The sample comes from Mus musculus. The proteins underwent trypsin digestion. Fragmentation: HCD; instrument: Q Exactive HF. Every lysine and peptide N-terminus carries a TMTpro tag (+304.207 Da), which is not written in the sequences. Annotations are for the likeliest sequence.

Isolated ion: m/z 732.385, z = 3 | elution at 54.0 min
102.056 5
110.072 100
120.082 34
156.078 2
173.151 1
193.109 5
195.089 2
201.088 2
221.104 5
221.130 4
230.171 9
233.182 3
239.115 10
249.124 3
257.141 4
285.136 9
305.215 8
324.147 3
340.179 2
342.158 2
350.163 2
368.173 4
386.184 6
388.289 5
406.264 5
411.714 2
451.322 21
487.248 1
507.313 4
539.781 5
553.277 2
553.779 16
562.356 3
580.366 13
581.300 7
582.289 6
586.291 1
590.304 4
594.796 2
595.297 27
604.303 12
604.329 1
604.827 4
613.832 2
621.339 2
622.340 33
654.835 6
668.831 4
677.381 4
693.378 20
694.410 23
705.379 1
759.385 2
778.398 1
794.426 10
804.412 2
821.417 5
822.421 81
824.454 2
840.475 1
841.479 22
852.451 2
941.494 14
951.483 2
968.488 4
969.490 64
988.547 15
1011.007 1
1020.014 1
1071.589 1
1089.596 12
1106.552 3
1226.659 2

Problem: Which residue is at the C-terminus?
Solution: Lysine [K].

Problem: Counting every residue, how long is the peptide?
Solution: The peptide has 13 residues.

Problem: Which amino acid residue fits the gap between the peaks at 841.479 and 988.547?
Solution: The observed gap, 147.068, agrees with the residue mass of phenylalanine (F), 147.068.

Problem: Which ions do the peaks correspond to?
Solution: 102.056 is immonium E, 110.072 is immonium H, 120.082 is immonium F, 201.088 is int. AE, 221.104 is int. HT-H2O, 221.130 is int. TF-CO, 239.115 is int. HT, 249.124 is int. TF, 257.141 is int. FH-CO, 285.136 is int. FH, 305.215 is whole tag, 368.173 is int. FHT-H2O, 386.184 is int. FHT, 406.264 is b1, 451.322 is y1, 507.313 is b2, 553.779 is b7++, 562.356 is y2-H2O, 580.366 is y2, 595.297 is b8-H2O++, 604.303 is b8++, 604.329 is b3-H2O, 604.827 is y7-H2O++, 613.832 is y7++, 622.340 is b3, 668.831 is b9-H2O++, 677.381 is y3-NH3, 693.378 is b4, 694.410 is y3, 778.398 is y10-H2O++, 794.426 is a5, 804.412 is b5-H2O, 822.421 is b5, 824.454 is y4-NH3, 841.479 is y4, 941.494 is a6, 951.483 is b6-H2O, 969.490 is b6, 988.547 is y5, 1071.589 is y6-H2O, 1089.596 is y6, 1106.552 is b7, 1226.659 is y7

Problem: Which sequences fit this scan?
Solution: TTDAEFHTFFNEK (confident)

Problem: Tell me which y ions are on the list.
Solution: y1, y2, y3, y4, y5, y6 and y7.

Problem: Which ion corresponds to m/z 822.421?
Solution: The m/z 822.421 peak is b5, meaning the first 5 residues (TTDAE), charge 1+.